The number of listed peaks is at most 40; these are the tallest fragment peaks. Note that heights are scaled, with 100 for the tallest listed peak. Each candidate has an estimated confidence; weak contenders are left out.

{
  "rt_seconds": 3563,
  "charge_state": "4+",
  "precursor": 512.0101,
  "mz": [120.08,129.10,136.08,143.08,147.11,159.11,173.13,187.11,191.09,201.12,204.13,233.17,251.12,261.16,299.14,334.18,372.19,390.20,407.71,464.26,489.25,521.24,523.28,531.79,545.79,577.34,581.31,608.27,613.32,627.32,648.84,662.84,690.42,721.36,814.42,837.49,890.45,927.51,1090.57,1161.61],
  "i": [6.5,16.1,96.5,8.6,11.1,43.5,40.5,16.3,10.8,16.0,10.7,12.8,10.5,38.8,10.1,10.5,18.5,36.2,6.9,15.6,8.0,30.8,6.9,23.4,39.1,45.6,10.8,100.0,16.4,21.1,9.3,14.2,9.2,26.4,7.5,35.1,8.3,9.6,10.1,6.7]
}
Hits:
#1 SINKHYALYYALSMEGGK, probability 99%
Molecular formula: C93H141N23O27S
Monoisotopic mass: 2044.0088 Da
Intensity explained: 67%
Cleavages seen: 12 of 17
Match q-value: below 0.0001
Measured neutral mass: 2044.011 Da
Peaks accounted for:
- y1-H2O, 129.10
- Y immonium, 136.08
- y1, 147.11
- a2, 173.13
- y2-NH3, 187.11
- b2, 201.12
- y2, 204.13
- y3, 261.16
- y4-H2O, 372.19
- y4, 390.20
- b7^2, 407.71
- b8^2, 464.26
- y5, 521.24
- b9^2, 545.79
- y6, 608.27
- b10^2, 627.32
- b11^2, 662.84
- y7, 721.36
- b7, 814.42
- b8, 927.51
- b9, 1090.57

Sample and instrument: The study's record names Sulfurospirillum multivorans and Sulfurospirillum cavolei NBRC 109482. Recorded for this sample: material: cells; extract: crude extract, short SDS gel cleanup. Digest: trypsin. Spectra were acquired by HCD fragmentation; the instrument was Orbitrap Fusion.